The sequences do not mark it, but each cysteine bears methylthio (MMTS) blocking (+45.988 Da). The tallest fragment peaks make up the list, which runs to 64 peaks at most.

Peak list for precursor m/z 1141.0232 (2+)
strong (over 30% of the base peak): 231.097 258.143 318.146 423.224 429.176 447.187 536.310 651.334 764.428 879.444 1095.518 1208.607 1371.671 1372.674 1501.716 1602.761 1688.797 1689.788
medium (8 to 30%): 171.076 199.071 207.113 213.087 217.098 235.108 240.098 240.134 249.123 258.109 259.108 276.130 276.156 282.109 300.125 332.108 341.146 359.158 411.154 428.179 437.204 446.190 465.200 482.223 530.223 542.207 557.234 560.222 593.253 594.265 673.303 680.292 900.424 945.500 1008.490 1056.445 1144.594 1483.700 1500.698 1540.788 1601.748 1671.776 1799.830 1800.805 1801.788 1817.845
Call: FSTEQSTEYLSEDLDLFEK
Estimated probability: 99%
Next best: -
Elemental formula: C101H149N21O39
Calculated mass: 2280.0322 Da
Bonds covered: 15 of 18
Protein: LOW QUALITY PROTEIN: apolipophorins-like (LOC103505251, A0A3Q0IJI9)
Neutral mass: 2280.032 Da
Marked peaks:
- 207.11: a2
- 213.09: internal-TE-H2O
- 217.10: b2-H2O
- 231.10: internal-TE
- 235.11: b2
- 240.10: internal-EQ-H2O
- 258.11: internal-EQ
- 258.14: y2-H2O
- 276.16: y2
- 318.15: b3-H2O
- 332.11: internal-SED
- 341.15: internal-TEQ-H2O
- 359.16: internal-TEQ
- 423.22: y3
- 437.20: a4
- 446.19: internal-STEQ
- 447.19: b4-H2O
- 465.20: b4
- 536.31: y4
- 593.25: b5
- 651.33: y5
- 680.29: b6
- 764.43: y6
- 879.44: y7
- 900.42: y15-NH3^2+
- 1008.49: y8
- 1095.52: y9
- 1208.61: y10
- 1371.67: y11
- 1372.67: y11 iso1
- 1483.70: y12-NH3
- 1500.70: y12
- 1601.75: y13
- 1602.76: y13 iso1
- 1671.78: y14-NH3
- 1688.80: y14
- 1689.79: y14 iso1
- 1799.83: y15-NH3

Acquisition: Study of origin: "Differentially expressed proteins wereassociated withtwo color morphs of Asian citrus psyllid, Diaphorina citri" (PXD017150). The sample under study is from Diaphorina citri. The digestion used trypsin. The instrument used was Q Exactive.